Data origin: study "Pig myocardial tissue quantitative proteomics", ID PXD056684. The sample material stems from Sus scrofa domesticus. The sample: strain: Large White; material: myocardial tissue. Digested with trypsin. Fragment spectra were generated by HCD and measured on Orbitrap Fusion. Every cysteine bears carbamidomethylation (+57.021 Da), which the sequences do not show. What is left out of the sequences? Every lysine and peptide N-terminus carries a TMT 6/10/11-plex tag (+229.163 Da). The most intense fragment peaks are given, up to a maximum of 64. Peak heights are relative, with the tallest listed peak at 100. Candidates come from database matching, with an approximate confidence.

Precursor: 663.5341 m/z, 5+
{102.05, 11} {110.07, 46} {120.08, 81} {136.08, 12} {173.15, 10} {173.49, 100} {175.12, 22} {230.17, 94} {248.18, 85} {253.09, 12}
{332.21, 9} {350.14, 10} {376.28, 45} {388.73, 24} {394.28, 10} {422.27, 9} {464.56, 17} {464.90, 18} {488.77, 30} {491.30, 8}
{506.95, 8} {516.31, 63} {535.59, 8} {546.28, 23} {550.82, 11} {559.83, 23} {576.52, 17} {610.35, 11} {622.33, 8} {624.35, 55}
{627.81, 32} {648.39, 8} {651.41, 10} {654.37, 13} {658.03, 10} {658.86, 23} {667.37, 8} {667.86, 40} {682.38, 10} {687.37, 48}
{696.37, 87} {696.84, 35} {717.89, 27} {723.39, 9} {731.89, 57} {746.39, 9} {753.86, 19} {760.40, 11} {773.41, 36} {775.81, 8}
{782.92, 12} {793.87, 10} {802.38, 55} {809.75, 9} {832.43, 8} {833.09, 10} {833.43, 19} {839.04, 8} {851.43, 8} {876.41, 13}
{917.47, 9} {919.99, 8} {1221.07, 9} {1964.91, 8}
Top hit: KISEDSESGATFPDHYDAEERDK (secure, 99%)
Elemental formula: C134[13C]12H224N33[15N]3O51 | Calculated mass: 3312.6355 Da | Explained intensity: 64% | Bonds covered: 16 of 22 | Source protein: Inactive ADP-ribosyltransferase ARH2 (ADPRHL1, A0A4X1U197) | Location: 236-258 | Organism: Sus scrofa | Neutral mass: 3312.634 Da
Peak assignments:
ion	m/z
Imm-E	102.05
Imm-H	110.07
Imm-F	120.08
Imm-Y	136.08
tag ion	230.17
internal DH	253.09
internal PDH	350.14
y1	376.28
y4²⁺	388.73
b3²⁺	394.28
y9³⁺	464.56
y9³⁺ iso1	464.90
y6²⁺	488.77
y2	491.30
b5²⁺	516.31
y7²⁺	546.28
b6-H2O²⁺	550.82
b6²⁺	559.83
b7²⁺	624.35
y8²⁺	627.81
b8-H2O²⁺	658.86
b8²⁺	667.86
b9-H2O²⁺	687.37
b9²⁺	696.37
b10²⁺	731.89
y10²⁺	753.86
b11-H2O²⁺	773.41
y11-NH3²⁺	793.87
y11²⁺	802.38